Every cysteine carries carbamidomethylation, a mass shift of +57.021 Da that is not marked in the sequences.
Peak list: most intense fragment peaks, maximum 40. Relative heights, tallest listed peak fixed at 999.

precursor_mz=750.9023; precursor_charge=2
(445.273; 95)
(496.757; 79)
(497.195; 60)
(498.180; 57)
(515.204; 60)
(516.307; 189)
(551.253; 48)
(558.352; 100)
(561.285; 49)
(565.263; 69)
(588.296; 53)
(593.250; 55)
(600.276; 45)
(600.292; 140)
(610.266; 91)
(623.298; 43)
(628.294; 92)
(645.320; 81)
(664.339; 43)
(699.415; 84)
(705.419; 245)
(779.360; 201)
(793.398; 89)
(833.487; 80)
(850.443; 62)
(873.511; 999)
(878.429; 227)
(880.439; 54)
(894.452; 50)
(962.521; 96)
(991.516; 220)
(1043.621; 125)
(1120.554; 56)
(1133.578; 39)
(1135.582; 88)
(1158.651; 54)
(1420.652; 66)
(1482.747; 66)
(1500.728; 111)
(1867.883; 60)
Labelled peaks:
516.307 → y5
873.511 → y8
1043.621 → y10
1158.651 → y11
515.204 → b5
628.294 → b6
497.195 → b5-H2O
498.180 → b5-NH3
600.292 → a6
Candidate sequences: {"LDNDGLPFIGAQLK": 0.90}
Cleavages seen: 5 of 13
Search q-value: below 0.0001
Protein match: DNA-directed RNA polymerase subunit beta (POLR1B, A0AAF6DM82)
Location: 836-849
Organism: Bos taurus

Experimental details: The sample is from Bos taurus. Conditions of this sample: strain: Holstein (donor dams); material: pooled embryos; setting: developed in vivo; time: blastocyst. Digestion: trypsin. Data acquired on timsTOF Pro.